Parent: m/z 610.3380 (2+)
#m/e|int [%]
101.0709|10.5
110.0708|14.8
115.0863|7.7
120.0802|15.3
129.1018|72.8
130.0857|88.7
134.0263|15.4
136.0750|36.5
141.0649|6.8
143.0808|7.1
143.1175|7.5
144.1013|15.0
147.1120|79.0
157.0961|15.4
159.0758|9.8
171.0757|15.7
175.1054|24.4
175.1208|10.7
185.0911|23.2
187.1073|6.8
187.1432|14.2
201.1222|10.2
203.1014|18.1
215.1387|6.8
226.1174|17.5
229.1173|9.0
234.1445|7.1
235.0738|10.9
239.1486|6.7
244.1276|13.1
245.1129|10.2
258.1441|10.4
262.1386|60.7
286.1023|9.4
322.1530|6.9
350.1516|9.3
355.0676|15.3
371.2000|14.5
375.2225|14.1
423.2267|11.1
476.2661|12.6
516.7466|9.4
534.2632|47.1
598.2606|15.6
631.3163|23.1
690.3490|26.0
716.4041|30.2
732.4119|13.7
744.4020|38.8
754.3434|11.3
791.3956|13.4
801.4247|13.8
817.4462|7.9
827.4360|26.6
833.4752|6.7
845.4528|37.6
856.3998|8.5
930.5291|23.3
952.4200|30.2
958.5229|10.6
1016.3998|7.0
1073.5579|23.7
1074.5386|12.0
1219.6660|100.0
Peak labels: y1 +K 147.1120; y2 +D 262.1386; y3 +L 375.2225; y4 +T 476.2661; b3 +VRD 371.2000; b4 +Y 534.2632; b5 +P 631.3163; b6 +I 744.4020; b7 +T 845.4528; b7²⁺ 423.2267; b8 +L 958.5229; b9 +D 1073.5579; y1-H2O 129.1018; y1-NH3 130.0857; y2-H2O 244.1276; y2-NH3 245.1129; b2-NH3 239.1486; b7-H2O 827.4360; a6 716.4041; a8 930.5291; precursor 1219.6660; int IT-CO 187.1432; int LD-CO 201.1222; int IT 215.1387; int LD 229.1173; Y immonium 136.0750
Best match: VRDYPITLDK, 99%
PTMs: none | Theoretical neutral mass: 1218.6608 Da | Precursor mass error: +0.5 ppm | Explained intensity: 63% | Backbone bonds with an ion: 7 of 9 | Residues the ladder does not order: V1-D3

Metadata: The proteins underwent trypsin digestion. Run on Q Exactive. The software merged each recognised isotope cluster into one peak at charge 1.